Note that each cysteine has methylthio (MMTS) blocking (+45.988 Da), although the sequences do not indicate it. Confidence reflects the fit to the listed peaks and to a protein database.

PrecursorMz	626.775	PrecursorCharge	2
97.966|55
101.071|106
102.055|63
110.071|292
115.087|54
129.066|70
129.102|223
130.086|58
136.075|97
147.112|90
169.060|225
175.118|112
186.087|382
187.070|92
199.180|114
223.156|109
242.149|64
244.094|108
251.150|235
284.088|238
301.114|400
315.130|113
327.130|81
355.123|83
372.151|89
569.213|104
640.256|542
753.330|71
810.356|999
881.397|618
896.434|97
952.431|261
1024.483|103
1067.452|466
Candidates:
1) GQDAAGIATCGSR (0.99)
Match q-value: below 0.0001
From protein: Amidophosphoribosyltransferase (ADE4, P04046)
Position in protein: 31-43
Organism: Saccharomyces cerevisiae
Measured neutral mass: 1251.535 Da
Fragment ions:
| m/z | ion |
|---|---|
| 101.071 | immonium Q |
| 129.066 | int. AG |
| 169.060 | b2-17 |
| 175.118 | y1 |
| 186.087 | b2 |
| 187.070 | int. DA |
| 242.149 | int. AGI |
| 244.094 | int. QD |
| 284.088 | b3-17 |
| 301.114 | b3 |
| 315.130 | int. QDA |
| 355.123 | b4-17 |
| 372.151 | b4 |
| 569.213 | y5 |
| 640.256 | y6 |
| 753.330 | y7 |
| 810.356 | y8 |
| 881.397 | y9 |
| 952.431 | y10 |
| 1067.452 | y11 |

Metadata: Sample origin: Saccharomyces cerevisiae. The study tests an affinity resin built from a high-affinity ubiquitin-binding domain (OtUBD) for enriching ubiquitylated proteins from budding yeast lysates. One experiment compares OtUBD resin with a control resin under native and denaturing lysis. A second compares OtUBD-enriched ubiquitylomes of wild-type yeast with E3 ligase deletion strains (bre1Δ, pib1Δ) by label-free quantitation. Sample conditions: material: whole cell lysate, affinity pulldown eluate; medium: YPD; time: mid-exponential phase. Proteolysis: trypsin. Measurements were performed with Q Exactive as the instrument.